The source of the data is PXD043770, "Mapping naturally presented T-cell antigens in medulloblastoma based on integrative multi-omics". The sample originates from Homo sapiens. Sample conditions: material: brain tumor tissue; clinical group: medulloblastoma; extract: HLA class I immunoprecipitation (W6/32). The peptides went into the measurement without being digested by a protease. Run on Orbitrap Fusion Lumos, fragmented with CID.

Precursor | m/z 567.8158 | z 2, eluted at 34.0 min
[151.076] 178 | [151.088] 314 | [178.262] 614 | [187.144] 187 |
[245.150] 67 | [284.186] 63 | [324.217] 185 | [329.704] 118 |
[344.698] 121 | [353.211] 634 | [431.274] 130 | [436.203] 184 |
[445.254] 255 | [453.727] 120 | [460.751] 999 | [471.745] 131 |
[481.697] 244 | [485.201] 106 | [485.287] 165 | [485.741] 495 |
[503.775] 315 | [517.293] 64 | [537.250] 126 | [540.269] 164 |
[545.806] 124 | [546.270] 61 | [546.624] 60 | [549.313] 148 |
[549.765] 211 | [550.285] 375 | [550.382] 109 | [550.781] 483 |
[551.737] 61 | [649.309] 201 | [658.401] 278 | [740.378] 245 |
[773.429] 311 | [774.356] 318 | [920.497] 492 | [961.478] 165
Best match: TLFDVQQKR - 0.99
Formula: C50H83N15O15
Precursor mass error: -2.0 ppm
Matched intensity: 27%
Bonds covered: 5 of 8
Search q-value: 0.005
Species: Homo sapiens
Peaks accounted for:
y7²⁺	460.751
y7	920.497
y6	773.429
y5	658.401
a2	187.144
y3	431.274
y5²⁺	329.704
y8²⁺	517.293